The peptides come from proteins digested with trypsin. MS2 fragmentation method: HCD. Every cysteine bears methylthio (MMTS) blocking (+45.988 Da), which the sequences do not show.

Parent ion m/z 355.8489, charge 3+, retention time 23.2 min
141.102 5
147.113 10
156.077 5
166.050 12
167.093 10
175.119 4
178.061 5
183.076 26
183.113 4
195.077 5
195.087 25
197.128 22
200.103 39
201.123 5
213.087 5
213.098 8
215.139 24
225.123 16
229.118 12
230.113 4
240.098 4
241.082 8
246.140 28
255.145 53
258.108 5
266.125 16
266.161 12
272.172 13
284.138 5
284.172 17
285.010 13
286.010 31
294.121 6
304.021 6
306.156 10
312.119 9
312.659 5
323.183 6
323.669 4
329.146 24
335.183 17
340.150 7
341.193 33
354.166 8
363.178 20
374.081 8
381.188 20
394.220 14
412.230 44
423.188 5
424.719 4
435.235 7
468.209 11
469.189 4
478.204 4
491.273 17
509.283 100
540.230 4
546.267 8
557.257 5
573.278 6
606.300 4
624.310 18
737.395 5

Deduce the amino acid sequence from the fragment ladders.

The precursor m/z of 355.8489 at charge 3+ translates to a neutral mass of 1064.525 Da.

From a start of water plus a proton (19.018), the y ions read from the C-terminal end:
y1 147.113: +128.095 = K
y2 284.172: +137.059 = H
y3 341.193: +57.021 = G
y4 412.230: +71.037 = A
y5 509.283: +97.053 = P
y6 624.310: +115.027 = D
y7 737.395: +113.085 = L/I
Mass difference, last y ion to MH+: 328.14 = a gap, not read here

b ladder as read from the N-terminus, with a proton (1.007) as the base:
b2 200.103: +199.096 = tentatively A + Q, order unknown
b3 329.146: +129.043 = E
b5 557.257: +228.111 = tentatively D + L/I, or E + V, or M + P, order unknown

Combined: (199.096 Da)ELDPAGHK. These steps give only the mass of each gap. Any L could be I.

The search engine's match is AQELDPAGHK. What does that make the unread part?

The gap of 199.096 is AQ, calculated 199.096.
The peptide's calculated mass is 1064.525 Da.

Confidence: 99%
Ions assigned: 147.113 [y1 +K] | 284.172 [y2 +H] | 341.193 [y3 +G] | 412.230 [y4 +A] | 509.283 [y5 +P] | 255.145 [y5^2] | 624.310 [y6 +D] | 312.659 [y6^2] | 737.395 [y7 +L] | 200.103 [b2 +AQ] | 329.146 [b3 +E] | 557.257 [b5 +LD] | 266.161 [y2-H2O] | 323.183 [y3-H2O] | 394.220 [y4-H2O] | 606.300 [y6-H2O] | 424.719 [y8-H2O^2] | 183.076 [b2-NH3] | 312.119 [b3-NH3] | 540.230 [b5-NH3] | 167.093 [internal GH-CO] | 195.087 [internal GH] | 201.123 [internal LD-CO] | 213.087 [internal DP] | 229.118 [internal LD] | 230.113 [internal QE-CO] | 240.098 [internal QE-H2O] | 258.108 [internal QE] | 266.125 [internal AGH] | 363.178 [internal PAGH]